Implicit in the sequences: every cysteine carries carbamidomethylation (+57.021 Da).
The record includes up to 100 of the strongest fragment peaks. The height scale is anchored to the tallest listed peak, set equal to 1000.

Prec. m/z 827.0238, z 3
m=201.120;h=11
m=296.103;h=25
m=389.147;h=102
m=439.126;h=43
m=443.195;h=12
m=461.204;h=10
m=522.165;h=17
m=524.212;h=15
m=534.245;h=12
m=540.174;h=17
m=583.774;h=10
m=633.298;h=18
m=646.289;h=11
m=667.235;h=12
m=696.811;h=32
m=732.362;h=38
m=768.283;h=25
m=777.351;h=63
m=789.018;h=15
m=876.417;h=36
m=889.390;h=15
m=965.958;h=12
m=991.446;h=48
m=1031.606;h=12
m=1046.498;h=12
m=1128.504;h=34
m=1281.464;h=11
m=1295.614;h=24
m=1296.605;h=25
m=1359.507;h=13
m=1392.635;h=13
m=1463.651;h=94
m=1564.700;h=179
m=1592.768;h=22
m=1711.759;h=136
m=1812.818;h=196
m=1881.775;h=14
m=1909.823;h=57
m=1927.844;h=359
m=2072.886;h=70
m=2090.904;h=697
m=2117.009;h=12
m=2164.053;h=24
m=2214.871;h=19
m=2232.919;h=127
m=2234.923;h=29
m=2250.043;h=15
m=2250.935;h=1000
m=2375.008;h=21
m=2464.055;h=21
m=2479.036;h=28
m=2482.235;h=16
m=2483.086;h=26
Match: DLCYDTFTATYHDVGTEWER (0.99)
Modifications: only the fixed ones
Formula: C109H151N27O38S
Calculated monoisotopic mass: 2478.0434 Da
Precursor mass error: +2.5 ppm
Matched intensity: 86%
Precursor neutral mass: 2478.050 Da
What each peak is: 2250.935: y18 | 2090.904: y17 | 1927.844: y16 | 1812.818: y15 | 1564.700: y13 | 1711.759: y14 | 2232.919: y18-H2O | 389.147: b3 | 1463.651: y12 | 2072.886: y17-H2O | 777.351: y6 | 1909.823: y16-H2O | 991.446: y8 | 439.126: int(CYD) | 876.417: y7 | 1128.504: y9 | 696.811: y11(2+) | 2479.036: prec | 768.283: b6 | 540.174: int(CYDT) | 667.235: b5 | 201.120: a2 | 646.289: y10(2+)

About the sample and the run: For digestion, trypsin was used. The instrument used was timsTOF Pro.